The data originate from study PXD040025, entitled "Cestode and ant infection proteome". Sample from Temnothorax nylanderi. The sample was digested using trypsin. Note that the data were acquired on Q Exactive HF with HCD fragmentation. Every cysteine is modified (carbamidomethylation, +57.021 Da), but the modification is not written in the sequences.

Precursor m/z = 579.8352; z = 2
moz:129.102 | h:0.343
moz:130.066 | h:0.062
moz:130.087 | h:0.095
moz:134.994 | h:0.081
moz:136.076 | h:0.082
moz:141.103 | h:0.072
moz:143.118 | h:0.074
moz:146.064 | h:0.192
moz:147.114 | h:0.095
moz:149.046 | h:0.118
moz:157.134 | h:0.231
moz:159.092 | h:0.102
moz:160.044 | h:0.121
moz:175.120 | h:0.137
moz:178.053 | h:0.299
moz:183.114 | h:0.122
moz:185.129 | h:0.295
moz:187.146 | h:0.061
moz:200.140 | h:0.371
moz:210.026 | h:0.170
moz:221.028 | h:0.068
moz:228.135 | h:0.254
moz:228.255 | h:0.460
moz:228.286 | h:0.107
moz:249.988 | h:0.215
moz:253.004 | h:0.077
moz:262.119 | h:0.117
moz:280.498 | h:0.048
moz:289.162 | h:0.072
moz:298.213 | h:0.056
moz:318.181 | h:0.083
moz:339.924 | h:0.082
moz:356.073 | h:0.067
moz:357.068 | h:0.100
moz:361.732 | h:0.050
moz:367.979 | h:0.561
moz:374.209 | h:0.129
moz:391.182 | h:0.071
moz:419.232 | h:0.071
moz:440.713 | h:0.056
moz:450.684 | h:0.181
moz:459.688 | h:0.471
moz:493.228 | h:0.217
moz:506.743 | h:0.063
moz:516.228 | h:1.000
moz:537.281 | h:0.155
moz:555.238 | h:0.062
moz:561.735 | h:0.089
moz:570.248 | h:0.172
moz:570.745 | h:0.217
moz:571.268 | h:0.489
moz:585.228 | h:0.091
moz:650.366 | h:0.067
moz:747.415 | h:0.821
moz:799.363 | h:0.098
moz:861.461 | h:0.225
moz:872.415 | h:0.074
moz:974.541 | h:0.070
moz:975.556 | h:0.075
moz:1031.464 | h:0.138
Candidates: {"LALNPLTFNR": "high, 99%"}
Mods: none | Chemical formula: C53H87N15O14 | Calculated monoisotopic mass: 1157.6557 Da | Precursor error: +0.1 ppm | Share of listed intensity explained: 21% | Neutral mass: 1157.656 Da | Residues whose order the peaks leave open: L1-A2, T7-F8
Matched peaks:
  157.134 a2
  175.120 y1
  185.129 b2
  289.162 y2
  298.213 b3
  374.209 y6++
  537.281 y4
  650.366 y5
  747.415 y6
  861.461 y7
  974.541 y8